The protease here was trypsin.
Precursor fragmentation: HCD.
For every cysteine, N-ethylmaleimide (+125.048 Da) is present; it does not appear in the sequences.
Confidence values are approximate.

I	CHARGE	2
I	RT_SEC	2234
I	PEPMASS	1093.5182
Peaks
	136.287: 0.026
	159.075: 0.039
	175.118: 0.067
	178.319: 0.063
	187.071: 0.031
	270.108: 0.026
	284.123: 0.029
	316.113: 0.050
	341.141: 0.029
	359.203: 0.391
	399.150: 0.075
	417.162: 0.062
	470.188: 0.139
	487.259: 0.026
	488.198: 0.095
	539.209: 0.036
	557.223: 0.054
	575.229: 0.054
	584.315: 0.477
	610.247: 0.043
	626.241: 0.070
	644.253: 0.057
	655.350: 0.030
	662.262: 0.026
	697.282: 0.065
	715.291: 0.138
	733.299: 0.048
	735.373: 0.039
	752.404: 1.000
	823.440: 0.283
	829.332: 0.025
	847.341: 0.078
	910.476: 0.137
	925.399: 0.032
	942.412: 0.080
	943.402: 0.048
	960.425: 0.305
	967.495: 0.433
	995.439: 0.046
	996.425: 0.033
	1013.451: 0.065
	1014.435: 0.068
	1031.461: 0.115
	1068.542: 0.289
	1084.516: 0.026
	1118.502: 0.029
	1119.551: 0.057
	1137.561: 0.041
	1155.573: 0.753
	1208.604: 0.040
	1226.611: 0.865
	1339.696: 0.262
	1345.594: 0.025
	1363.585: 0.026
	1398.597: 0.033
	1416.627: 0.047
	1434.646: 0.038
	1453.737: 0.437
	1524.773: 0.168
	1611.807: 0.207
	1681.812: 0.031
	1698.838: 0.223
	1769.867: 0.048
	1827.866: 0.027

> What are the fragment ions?
y(7) 752.404; y(13) 1226.611; y(12) 1155.573; y(5) 584.315; y(15) 1453.737; y(10) 967.495; y(3) 359.203; b(10) 960.425; y(11) 1068.542; y(8) 823.440; y(14) 1339.696; y(18) 1698.838; y(17) 1611.807; y(16) 1524.773; b(5)-H2O 470.188; b(8)-H2O 715.291; y(9) 910.476; b(11) 1031.461; b(5) 488.198; b(10)-H2O 942.412; b(9) 847.341; b(4)-H2O 399.150; b(11)-NH3 1014.435; y(1) 175.118; b(11)-H2O 1013.451; b(4) 417.162; b(7)-H2O 644.253; b(6) 575.229; b(6)-H2O 557.223; b(3) 316.113; b(10)-NH3 943.402; b(8) 733.299; y(19) 1769.867; b(16)-H2O 1416.627; y(12)-H2O 1137.561; y(13)-H2O 1208.604; a(2) 159.075; y(7)-NH3 735.373; y(18)-NH3 1681.812; b(2) 187.071; y(6) 655.350; b(12) 1118.502; b(15) 1363.585; precursor-H2O++ 1084.516; y(4) 487.259; b(7) 662.262; b(15)-H2O 1345.594; b(9)-H2O 829.332

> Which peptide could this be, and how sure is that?
DAETASSANLASTGSAPAPQPSR - 99%

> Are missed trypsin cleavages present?
None.

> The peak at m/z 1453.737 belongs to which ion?
The signal at m/z 1453.737 is annotated y(15): the last 15 residues (NLASTGSAPAPQPSR), charge 1+.

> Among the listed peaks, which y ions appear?
y1, y3, y4, y5, y6, y7, y8, y9, y10, y11, y12, y13, y14, y15, y16, y17, y18 and y19.